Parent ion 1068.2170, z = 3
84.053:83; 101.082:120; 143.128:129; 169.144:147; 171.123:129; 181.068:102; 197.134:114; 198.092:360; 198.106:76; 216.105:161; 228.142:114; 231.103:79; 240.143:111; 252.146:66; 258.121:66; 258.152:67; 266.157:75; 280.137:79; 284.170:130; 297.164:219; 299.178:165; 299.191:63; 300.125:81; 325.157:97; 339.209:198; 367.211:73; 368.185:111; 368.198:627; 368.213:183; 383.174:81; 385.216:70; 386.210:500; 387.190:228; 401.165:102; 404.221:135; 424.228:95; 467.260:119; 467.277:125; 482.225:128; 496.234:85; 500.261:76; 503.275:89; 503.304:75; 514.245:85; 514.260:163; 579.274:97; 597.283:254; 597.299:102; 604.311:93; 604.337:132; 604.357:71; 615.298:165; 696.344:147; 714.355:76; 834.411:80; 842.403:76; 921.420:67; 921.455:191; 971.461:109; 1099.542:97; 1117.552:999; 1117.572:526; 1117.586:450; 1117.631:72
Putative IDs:
* HNM[Oxidation]DKETVAGDVSAKTVQSAPVSTETVQEK, probability 60%
Precursor neutral mass: 3201.629 Da
Annotated peaks:
  1117.572 y10
  386.210 y3-18
  387.190 y3-17
  921.455 y8
  615.298 internal-PVSTET
  404.221 y3
  604.337 y5
  1099.542 y10-18
  503.275 y4
  834.411 y7
  252.146 y4^2

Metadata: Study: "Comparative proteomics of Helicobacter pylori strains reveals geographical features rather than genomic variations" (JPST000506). Experimental condition: organism: Helicobacter pylori. The protein sample was treated with trypsin for digestion.